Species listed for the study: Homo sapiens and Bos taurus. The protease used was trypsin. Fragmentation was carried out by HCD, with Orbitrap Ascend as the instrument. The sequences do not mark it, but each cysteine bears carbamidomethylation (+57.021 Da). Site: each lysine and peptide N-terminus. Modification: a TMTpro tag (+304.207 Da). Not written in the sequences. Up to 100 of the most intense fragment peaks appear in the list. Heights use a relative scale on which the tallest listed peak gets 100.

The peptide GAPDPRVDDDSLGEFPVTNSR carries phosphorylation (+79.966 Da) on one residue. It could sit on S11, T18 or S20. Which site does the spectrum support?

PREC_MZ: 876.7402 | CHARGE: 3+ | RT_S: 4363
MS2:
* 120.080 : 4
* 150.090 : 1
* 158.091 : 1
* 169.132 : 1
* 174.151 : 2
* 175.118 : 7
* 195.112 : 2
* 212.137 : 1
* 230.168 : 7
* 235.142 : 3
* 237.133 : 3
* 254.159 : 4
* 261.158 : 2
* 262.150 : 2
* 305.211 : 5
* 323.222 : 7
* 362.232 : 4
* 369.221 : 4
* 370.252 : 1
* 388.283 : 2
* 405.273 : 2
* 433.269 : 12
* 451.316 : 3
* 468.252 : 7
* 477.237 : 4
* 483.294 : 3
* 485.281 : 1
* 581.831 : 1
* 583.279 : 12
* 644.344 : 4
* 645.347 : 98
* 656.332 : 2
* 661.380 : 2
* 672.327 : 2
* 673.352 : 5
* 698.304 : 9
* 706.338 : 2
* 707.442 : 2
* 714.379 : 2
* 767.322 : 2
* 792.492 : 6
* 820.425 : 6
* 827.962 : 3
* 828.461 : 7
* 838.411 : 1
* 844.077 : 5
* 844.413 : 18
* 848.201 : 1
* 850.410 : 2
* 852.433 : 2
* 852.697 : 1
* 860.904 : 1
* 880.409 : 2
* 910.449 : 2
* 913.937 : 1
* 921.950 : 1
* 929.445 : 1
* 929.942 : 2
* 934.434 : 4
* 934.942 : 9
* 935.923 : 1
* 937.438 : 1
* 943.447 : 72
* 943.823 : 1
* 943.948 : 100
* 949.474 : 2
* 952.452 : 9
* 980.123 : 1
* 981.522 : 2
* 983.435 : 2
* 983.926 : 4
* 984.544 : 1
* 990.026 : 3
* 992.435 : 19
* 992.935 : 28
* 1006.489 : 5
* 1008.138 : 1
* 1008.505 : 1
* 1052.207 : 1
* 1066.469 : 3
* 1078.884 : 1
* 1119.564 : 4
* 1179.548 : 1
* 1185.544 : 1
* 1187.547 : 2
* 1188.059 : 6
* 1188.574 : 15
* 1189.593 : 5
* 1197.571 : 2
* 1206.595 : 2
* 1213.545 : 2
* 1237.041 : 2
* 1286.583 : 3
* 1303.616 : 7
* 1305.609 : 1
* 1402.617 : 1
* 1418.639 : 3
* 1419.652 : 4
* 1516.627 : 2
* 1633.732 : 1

The answer is S11, corresponding to GAPDPRVDDDS[Phospho]LGEFPVTNSR. Ion evidence (y6 at 673.352, y7 at 820.425 and y9 at 1006.489) fits S11, not T18. The site that agrees with y6 at 673.352, y7 at 820.425 and y9 at 1006.489 is S11 and not S20.

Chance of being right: 0.99
Fragment ions:
* 120.08 = imm F
* 158.09 = y1-NH3
* 175.12 = y1
* 254.16 = internal PR
* 262.15 = y2
* 305.21 = intact tag
* 362.23 = b1
* 405.27 = a2
* 433.27 = b2
* 468.25 = internal DPRV
* 477.24 = y4
* 583.28 = internal PRVDD
* 645.35 = b4
* 656.33 = y6-NH3
* 673.35 = y6
* 698.30 = internal PRVDDD
* 706.34 = b11-H3PO4^2
* 820.43 = y7
* 844.08 = p-H3PO4^3
* 929.45 = b15-H3PO4^2
* 929.94 = b15-H3PO4^2 M+1
* 943.45 = y17-H3PO4^2
* 943.95 = y17-H3PO4^2 M+1
* 949.47 = y8
* 983.44 = y17-H2O^2
* 983.93 = y17-NH3^2
* 992.44 = y17^2
* 992.94 = y17^2 M+1
* 1006.49 = y9
* 1119.56 = y10
* 1188.57 = y11-H3PO4
* 1286.58 = y11
* 1303.62 = y12-H3PO4
* 1418.64 = y13-H3PO4
* 1419.65 = y13-H3PO4 M+1
* 1516.63 = y13